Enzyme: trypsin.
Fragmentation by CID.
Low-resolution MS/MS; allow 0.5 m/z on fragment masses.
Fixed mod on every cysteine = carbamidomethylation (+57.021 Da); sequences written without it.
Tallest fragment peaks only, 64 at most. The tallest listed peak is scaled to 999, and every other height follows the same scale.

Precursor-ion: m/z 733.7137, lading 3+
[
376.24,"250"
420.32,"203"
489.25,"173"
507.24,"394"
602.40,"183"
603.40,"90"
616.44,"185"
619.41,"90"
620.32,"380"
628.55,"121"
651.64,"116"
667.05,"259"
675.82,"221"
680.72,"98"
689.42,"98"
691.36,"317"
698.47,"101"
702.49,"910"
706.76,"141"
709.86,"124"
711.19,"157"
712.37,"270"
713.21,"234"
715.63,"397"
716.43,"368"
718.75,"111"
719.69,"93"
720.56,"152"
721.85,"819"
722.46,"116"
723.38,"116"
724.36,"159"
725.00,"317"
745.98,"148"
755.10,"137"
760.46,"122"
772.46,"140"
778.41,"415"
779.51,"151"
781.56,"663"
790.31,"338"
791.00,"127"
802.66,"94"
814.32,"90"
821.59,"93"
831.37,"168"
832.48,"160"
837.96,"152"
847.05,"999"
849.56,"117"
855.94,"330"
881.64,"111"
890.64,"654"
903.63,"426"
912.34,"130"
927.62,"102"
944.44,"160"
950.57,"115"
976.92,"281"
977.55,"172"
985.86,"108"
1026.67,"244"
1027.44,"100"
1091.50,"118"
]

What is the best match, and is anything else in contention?
1) NNFILQTLFSATASALSDGTK (0.99)

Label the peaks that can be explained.
m/z 420.32: y4
m/z 507.24: y5
m/z 620.32: y6
m/z 691.36: y7
m/z 778.41: y8
m/z 849.56: y9
m/z 950.57: y10
m/z 628.55: y13(2+)
m/z 855.94: y17(2+)
m/z 376.24: b3
m/z 489.25: b4
m/z 944.44: b8
m/z 755.10: b14(2+)
m/z 790.31: b15(2+)
m/z 847.05: b16(2+)
m/z 890.64: b17(2+)
m/z 712.37: b6-18
m/z 667.05: b12-18(2+)
m/z 702.49: b13-18(2+)
m/z 781.56: b15-18(2+)
m/z 881.64: b17-18(2+)
m/z 602.40: b5 or y6-18
m/z 675.82: b12(2+) or y14-18(2+)
m/z 831.37: b7 or y9-18
m/z 1091.50: y12-17 or b9
m/z 779.51: y8 13C

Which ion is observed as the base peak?
m/z 847.05 represents b16(2+), namely the first 16 residues (NNFILQTLFSATASAL), charge 2+.

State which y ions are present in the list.
y4, y5, y6, y7, y8, y9, y10, y13 and y17.